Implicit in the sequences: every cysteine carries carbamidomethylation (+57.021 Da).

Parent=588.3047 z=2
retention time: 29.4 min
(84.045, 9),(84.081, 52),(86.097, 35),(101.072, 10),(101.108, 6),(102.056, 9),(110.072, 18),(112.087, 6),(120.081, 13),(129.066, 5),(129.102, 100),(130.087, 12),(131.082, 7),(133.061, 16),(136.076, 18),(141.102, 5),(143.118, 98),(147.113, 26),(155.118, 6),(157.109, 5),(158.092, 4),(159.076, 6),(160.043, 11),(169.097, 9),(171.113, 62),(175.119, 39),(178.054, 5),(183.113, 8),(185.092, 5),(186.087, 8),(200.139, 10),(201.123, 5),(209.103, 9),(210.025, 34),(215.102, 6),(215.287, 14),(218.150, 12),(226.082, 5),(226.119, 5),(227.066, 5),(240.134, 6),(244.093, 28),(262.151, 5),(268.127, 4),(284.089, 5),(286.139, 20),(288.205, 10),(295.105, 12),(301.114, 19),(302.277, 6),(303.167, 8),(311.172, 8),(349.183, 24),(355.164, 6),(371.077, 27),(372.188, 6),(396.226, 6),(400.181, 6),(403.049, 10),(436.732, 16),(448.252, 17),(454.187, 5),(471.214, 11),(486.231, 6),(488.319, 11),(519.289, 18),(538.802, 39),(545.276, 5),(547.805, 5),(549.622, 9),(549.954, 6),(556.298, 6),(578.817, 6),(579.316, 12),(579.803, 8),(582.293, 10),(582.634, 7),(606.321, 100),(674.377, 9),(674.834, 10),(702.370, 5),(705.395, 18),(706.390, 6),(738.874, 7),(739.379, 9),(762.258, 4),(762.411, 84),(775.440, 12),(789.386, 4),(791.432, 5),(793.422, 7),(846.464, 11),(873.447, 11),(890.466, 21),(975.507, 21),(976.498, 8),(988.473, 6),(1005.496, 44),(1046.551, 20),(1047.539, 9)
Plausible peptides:
- AVDQGVSAVSSR - high, 99%
Modified residues: none
Explained intensity: 42%
Cleavages seen: 10 of 11
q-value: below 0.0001
Source protein: Uncharacterized protein (Esi_0015_0028, D8LFG8)
Neutral mass: 1174.595 Da
Order not shown by the fragments: A1-V2
Ions assigned: 84.05: immonium Q-NH3, 101.07: immonium Q, 112.09: immonium R-NH3, 143.12: a2, 157.11: y1-H2O, 158.09: y1-NH3, 171.11: b2, 175.12: y1, 262.15: y2, 268.13: b3-H2O, 286.14: b3, 301.11: internal DQG, 349.18: y3, 372.19: internal QGVS, 400.18: internal VDQG, 436.73: y9-H2O++, 448.25: y4, 519.29: y5, 606.32: y6, 705.40: y7, 762.41: y8, 873.45: y9-NH3, 890.47: y9, 988.47: y10-NH3, 1005.50: y10
Further peaks fit a co-eluting peptide: KAEATADSLIR (2+, m/z 587.83): 200.14: b2, 288.21: y2, 488.32: y4, 846.46: y8, 975.51: y9, 1046.55: y10

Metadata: The specimen is from Ectocarpus siliculosus. The sample: strain: Ec32; material: histones from isolated nuclei; extract: acid-extracted histones, SDS-PAGE gel band, protease digest. Proteins were proteolysed with trypsin. The mass spectrometer used was Q Exactive HF-X, with HCD as the fragmentation method.